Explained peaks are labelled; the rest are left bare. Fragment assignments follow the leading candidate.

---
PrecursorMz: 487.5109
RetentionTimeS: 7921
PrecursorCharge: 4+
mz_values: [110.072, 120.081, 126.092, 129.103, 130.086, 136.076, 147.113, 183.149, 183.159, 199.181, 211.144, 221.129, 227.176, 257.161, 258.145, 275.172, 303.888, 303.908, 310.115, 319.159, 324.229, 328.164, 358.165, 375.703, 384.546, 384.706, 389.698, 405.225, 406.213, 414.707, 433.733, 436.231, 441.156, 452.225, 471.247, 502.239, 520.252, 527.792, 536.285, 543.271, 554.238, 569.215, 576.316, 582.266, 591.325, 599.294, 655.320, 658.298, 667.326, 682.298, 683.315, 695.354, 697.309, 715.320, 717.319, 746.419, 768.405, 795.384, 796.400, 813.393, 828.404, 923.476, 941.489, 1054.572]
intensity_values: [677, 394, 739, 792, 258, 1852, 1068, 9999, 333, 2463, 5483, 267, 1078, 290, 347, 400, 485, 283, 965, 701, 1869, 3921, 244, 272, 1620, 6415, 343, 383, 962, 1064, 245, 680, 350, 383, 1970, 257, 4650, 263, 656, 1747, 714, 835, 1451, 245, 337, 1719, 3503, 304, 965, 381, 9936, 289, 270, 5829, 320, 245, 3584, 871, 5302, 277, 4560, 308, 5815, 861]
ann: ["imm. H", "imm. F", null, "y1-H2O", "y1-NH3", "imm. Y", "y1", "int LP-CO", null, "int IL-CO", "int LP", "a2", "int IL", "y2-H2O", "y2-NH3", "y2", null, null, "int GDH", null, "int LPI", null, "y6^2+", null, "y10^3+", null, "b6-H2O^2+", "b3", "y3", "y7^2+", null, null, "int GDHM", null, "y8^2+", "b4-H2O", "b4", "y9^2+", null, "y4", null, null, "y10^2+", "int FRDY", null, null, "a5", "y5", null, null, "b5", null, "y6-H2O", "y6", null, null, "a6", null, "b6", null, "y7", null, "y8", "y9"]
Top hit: TFRDYLPILLGDHMQK 99%
Molecular formula: C89H139N23O24S | Calculated monoisotopic mass: 1946.0084 Da | Explained intensity: 79% | Cleavages seen: 13 of 15 | Protein's organism: Homo sapiens | Precursor neutral mass: 1946.014 Da

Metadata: Material from Homo sapiens was analysed. Conditions of this sample: material: stimulated saliva; extract: LysC and trypsin digest; method: nano-LC C18 reversed phase, Q Exactive HF, top12 DDA HCD. These are HCD spectra.